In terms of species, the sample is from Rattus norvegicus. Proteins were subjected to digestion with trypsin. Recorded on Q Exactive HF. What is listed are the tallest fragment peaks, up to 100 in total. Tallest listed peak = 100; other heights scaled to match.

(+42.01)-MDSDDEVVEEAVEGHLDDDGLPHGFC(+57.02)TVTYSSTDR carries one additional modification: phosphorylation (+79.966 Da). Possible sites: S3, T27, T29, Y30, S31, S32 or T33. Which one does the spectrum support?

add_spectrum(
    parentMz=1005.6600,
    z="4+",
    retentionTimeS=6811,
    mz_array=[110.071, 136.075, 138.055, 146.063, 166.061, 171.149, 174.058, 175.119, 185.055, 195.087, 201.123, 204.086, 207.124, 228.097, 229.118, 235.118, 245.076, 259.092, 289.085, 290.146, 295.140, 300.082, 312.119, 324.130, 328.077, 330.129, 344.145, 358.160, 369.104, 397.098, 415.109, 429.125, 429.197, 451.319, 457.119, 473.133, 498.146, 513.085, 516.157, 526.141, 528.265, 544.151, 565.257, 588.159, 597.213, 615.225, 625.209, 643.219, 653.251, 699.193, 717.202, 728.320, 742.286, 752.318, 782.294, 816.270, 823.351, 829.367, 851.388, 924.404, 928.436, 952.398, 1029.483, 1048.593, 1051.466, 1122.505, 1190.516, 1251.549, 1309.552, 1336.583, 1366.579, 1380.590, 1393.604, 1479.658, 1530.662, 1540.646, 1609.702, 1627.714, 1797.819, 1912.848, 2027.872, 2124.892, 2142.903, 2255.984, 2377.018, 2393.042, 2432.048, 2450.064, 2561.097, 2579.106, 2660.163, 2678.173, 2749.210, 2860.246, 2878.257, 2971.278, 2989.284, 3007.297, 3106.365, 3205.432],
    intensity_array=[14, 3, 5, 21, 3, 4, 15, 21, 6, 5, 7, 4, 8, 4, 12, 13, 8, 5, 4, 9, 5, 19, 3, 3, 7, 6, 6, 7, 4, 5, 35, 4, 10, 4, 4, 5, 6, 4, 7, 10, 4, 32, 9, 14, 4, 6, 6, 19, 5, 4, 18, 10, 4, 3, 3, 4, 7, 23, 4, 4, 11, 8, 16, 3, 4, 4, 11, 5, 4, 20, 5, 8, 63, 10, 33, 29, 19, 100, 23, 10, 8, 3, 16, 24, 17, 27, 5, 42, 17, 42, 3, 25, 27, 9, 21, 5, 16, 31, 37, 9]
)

Modified at S3: (+42.01)-MDS(+79.97)DDEVVEEAVEGHLDDDGLPHGFC(+57.02)TVTYSSTDR. y12 at 1393.604, y14 at 1627.714 and y22 at 2450.064: consistent with S3, not with T27. Evidence: y12 at 1393.604, y14 at 1627.714 and y22 at 2450.064. Fits S3. Does not fit T29. With the modification on S3 there is a fit to y12 at 1393.604, y14 at 1627.714 and y22 at 2450.064; with it on Y30 there is not.

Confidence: confident
Identified fragments: 175.119 y1 +R, 290.146 y2 +D, 565.257 y5 +SST, 728.320 y6 +Y, 829.367 y7 +T, 928.436 y8 +V, 1029.483 y9 +T, 1336.583 y11 +FC(+57.02), 1393.604 y12 +G, 1530.662 y13 +H, 1627.714 y14 +P, 1797.819 y16 +GL, 1912.848 y17 +D, 2027.872 y18 +D, 2142.903 y19 +D, 2255.984 y20 +L, 2393.042 y21 +H, 2450.064 y22 +G, 2579.106 y23 +E, 2678.173 y24 +V, 2749.210 y25 +A, 2878.257 y26 +E, 3007.297 y27 +E, 3106.365 y28 +V, 3205.432 y29 +V, 174.058 b1 +(+42.01)-M, 289.085 b2 +D, 1609.702 y14-H2O, 2124.892 y19-H2O, 2432.048 y22-H2O, 2561.097 y23-H2O, 2660.163 y24-H2O, 2860.246 y26-H2O, 2989.284 y27-H2O, 473.133 b4-H3PO4, 588.159 b5-H3PO4, 717.202 b6-H3PO4, 816.270 b7-H3PO4, 146.063 a1, 195.087 GH internal, 201.123 TV internal, 207.124 PH-CO internal, 229.118 EV internal, 235.118 PH internal, 245.076 DE internal, 259.092 EE internal, 312.119 EEA-H2O internal, 324.130 EGH internal, 330.129 EEA internal, 344.145 DEV internal, 358.160 VEE internal, 429.197 VEEA internal, 513.085 DS(+79.97)DD internal, 110.071 imm. H, 136.075 imm. Y